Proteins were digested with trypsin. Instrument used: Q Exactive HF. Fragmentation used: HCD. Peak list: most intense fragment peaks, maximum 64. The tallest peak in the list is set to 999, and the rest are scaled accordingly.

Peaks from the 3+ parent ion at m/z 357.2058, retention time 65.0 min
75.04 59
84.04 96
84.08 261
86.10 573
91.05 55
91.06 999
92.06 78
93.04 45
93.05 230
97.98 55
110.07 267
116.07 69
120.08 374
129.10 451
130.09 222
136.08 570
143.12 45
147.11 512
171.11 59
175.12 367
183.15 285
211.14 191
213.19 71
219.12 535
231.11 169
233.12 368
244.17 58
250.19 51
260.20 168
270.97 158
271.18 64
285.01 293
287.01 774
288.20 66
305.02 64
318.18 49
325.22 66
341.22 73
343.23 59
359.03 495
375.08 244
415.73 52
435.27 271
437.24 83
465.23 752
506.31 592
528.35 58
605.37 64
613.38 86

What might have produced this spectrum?
NRGHVAFIR - 0.99

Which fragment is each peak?
175.12 y1 | 288.20 y2 | 435.27 y3 | 506.31 y4 | 605.37 y5 | 465.23 b4 | 233.12 b4++ | 318.18 b6++ | 271.18 y2-NH3 | 437.24 a4 | 86.10 L/I immonium | 110.07 H immonium | 120.08 F immonium

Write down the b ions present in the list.
b4 and b6.